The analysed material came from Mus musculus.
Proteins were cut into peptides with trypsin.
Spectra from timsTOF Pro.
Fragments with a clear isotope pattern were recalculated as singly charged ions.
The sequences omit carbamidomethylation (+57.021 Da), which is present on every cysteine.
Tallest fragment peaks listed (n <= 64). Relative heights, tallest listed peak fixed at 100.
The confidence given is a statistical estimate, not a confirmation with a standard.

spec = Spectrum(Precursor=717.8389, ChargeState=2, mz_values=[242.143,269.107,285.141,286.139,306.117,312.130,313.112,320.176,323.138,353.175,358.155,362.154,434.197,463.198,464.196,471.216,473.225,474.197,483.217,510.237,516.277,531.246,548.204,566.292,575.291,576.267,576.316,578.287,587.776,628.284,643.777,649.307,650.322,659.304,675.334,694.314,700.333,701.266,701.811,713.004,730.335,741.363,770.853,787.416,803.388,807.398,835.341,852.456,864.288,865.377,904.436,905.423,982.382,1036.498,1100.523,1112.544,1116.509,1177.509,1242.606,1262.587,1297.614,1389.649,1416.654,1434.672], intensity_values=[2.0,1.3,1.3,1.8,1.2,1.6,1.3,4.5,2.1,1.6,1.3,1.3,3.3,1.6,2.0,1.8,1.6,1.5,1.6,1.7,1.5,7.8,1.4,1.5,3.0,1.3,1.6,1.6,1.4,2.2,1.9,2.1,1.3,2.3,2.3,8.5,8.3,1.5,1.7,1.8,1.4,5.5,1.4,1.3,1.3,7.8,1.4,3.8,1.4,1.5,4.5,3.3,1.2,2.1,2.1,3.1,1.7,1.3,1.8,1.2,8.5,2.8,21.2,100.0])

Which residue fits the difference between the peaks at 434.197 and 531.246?
For a gap of 97.049, the match is proline (P), with residue mass 97.053.

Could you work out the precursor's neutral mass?
With 1.00728 as the proton mass, (m/z − 1.00728) × 2 = 1433.663 Da.

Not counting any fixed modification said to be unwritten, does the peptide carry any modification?
No.

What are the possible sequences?
HGQGTFIYPDGSR
P(correct): 0.99
Next best: none

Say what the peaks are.
b3-17 = 306.117, b4-18 = 362.154, y4 = 434.197, b5-18 = 463.198, b5-17 = 464.196, y5 = 531.246, b6 = 628.284, y12^2+ = 649.307, y6 = 694.314, b7 = 741.363, y7 = 807.398, b8 = 904.436, y10 = 1112.544, b10 = 1116.509, y12 = 1297.614, p = 1434.672

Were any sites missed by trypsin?
None present.

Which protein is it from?
Radial spoke head 1 homolog (Rsph1, Q8VIG3), residues 77 to 89.